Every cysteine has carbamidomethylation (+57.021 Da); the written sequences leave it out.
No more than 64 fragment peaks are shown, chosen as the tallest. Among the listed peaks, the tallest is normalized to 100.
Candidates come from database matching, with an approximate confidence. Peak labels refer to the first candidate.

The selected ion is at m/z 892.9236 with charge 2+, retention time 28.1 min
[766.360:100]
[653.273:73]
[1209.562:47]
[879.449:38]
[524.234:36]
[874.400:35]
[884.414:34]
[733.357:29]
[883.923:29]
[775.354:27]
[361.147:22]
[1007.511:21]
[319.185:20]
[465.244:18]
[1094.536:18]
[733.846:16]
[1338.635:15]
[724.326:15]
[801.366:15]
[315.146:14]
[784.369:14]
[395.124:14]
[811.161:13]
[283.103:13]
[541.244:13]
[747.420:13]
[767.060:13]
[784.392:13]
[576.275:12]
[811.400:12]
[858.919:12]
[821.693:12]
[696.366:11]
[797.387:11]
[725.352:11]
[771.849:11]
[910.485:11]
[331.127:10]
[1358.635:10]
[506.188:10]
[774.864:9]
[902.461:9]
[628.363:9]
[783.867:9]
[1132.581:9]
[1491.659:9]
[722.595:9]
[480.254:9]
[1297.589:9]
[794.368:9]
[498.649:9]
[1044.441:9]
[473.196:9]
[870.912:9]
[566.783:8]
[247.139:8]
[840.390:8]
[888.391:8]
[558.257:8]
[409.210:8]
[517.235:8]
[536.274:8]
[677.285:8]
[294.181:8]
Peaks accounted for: 294.18 [y2], 331.13 [int. QDS], 409.21 [y3], 473.20 [int. TQQD], 524.23 [y4], 558.26 [b5-H2O], 576.28 [b5], 653.27 [y5], 724.33 [y12-H2O++], 733.36 [y12++], 766.36 [y6], 774.86 [y13-H2O++], 775.35 [y13-NH3++], 783.87 [y13++], 784.37 [y13++ 13C], 879.45 [y7], 883.92 [p-H2O++], 884.41 [p-NH3++], 888.39 [b8-H2O], 1007.51 [y8], 1094.54 [y9], 1132.58 [b10], 1209.56 [y10], 1358.64 [b12-H2O], 1491.66 [b13]
Call: AFTQQDSQIIEDDFK
Certainty: secure
Modified residues: none | Matched intensity: 56% | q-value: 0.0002 | Precursor neutral mass: 1783.833 Da

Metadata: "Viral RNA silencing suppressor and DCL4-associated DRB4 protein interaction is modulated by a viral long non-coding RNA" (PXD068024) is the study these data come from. Source organism: Nicotiana benthamiana. The proteins had been digested by trypsin.